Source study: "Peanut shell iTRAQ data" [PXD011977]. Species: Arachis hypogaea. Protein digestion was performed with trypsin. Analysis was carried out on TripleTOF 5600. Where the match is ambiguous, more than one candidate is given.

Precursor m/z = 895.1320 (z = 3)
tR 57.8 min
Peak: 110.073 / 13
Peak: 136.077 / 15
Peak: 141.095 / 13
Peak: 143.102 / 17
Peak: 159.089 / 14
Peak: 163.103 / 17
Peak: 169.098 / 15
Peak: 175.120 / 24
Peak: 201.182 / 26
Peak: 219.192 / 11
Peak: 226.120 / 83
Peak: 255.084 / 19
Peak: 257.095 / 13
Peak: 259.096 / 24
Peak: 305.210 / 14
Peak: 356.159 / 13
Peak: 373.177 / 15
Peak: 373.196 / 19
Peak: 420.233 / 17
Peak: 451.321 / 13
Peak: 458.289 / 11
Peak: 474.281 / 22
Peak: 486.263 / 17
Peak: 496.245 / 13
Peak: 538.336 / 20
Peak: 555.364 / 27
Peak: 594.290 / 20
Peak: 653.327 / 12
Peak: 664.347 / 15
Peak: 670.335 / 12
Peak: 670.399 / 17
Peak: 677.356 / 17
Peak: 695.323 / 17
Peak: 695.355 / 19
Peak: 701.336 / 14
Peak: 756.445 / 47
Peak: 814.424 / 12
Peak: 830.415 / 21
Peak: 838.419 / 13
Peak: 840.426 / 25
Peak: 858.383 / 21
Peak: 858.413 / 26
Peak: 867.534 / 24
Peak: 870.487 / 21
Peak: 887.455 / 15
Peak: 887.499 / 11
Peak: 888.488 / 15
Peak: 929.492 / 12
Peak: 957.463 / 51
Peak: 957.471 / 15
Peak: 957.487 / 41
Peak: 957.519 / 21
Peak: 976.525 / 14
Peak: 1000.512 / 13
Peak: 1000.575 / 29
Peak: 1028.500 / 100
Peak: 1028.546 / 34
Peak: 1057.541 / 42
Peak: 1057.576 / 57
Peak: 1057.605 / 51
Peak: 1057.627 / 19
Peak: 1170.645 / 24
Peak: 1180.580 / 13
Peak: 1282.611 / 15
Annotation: 1028.500 b7, 1057.576 y10, 756.445 y7, 957.487 b6, 1000.575 y9, 555.364 y5, 858.413 b5, 175.120 y1, 1170.645 y11, 538.336 y5-NH3, 695.355 b4, 420.233 b1, 136.077 Y immonium, 929.492 a6
Top hit: [iTRAQ8plex]-DSSTYVAPQFLLGLMSNPALVR
Reliability: 99%
Calculated mass: 2682.4358 Da
Share of listed intensity explained: 32%